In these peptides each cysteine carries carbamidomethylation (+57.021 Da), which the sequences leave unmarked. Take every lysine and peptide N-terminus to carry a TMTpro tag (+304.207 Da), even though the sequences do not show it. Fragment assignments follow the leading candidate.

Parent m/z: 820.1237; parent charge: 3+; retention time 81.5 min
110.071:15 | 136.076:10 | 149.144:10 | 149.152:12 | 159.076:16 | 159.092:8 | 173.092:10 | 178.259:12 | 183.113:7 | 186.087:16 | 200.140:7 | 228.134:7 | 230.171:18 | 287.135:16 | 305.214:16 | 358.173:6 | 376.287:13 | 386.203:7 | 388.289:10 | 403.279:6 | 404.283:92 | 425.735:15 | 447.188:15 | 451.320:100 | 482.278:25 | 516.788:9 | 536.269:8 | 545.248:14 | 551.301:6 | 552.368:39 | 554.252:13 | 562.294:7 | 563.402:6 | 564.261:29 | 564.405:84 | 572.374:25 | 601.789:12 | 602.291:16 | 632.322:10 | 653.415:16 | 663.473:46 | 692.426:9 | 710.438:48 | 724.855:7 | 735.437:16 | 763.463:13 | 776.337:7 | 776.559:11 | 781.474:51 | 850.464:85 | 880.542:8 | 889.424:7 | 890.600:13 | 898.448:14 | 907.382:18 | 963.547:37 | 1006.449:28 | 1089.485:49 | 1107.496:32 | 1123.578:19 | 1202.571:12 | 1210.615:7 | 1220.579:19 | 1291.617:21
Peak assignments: 451.32: y1 +K, 564.41: y2 +L, 663.47: y3 +V, 776.56: y4 +L, 890.60: y5 +N, 404.28: b1 +V, 572.37: b3 +PA, 735.44: b4 +Y, 850.46: b5 +D, 963.55: b6 +L, 1123.58: b7 +C, 1210.62: b8 +S, 376.29: a1, 159.08: int SA, 186.09: int AN, 200.14: int NL-CO, 228.13: int NL, 386.20: int SANL, 447.19: int PAYD, 136.08: Imm-Y, 305.21: cleaved tag
ID: VPAYDLCSAESANLVLK
Conf.: 0.99
PTMs: only the fixed ones; Chemical formula: C97[13C]14H182N22[15N]4O33S; Calculated mass: 2457.3434 Da; Mass error: +2.4 ppm; Cleavages seen: 12 of 16; Source protein: von Willebrand factor A domain-containing protein 5A (Vwa5a, Q99KC8); Species: Mus musculus; Order not shown by the fragments: P2-A3, A9-A12

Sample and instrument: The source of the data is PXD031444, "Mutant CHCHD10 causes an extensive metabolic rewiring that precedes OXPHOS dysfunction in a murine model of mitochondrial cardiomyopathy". Material from Mus musculus was analysed. The sample: material: heart. Digestion was done with trypsin. Spectra were recorded on Orbitrap Fusion Lumos using HCD fragmentation.